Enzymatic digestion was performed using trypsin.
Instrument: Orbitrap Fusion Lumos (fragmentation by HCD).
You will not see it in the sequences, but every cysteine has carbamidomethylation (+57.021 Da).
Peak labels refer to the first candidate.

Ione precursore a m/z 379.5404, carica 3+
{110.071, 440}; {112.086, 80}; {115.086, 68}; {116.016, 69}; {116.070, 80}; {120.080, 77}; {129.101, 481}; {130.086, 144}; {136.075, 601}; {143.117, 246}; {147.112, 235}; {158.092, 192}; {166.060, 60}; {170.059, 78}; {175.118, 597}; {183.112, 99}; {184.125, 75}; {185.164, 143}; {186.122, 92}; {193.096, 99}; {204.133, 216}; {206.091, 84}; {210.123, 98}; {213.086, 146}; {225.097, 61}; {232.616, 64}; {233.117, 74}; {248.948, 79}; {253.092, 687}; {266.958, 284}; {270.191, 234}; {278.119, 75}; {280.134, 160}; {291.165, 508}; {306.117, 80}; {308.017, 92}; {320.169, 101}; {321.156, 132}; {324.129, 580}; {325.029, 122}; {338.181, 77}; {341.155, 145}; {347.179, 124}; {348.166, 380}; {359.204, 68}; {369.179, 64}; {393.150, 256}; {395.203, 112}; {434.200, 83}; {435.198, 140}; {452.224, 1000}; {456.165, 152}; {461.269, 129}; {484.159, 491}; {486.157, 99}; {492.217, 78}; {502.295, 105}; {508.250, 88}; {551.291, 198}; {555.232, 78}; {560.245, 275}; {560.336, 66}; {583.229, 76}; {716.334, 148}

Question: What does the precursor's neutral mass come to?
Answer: 1135.599 Da, from (m/z − 1.00728) × 3.

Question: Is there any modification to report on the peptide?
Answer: None to report.

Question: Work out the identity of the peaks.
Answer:
  110.07 H immonium
  129.10 y1-H2O
  130.09 y1-NH3
  147.11 y1
  186.12 y2-H2O
  204.13 y2
  210.12 b2-H2O
  280.13 b5-H2O++
  291.17 y3
  338.18 y7++
  347.18 b3-H2O
  348.17 b3-NH3
  461.27 y5
  560.25 b5-NH3
  560.34 y6
  716.33 b7-NH3

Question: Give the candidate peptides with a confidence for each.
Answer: QVHPDVGISGK
ID confidence: 99%
Other candidates: none in contention

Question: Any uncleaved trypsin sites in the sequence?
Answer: No.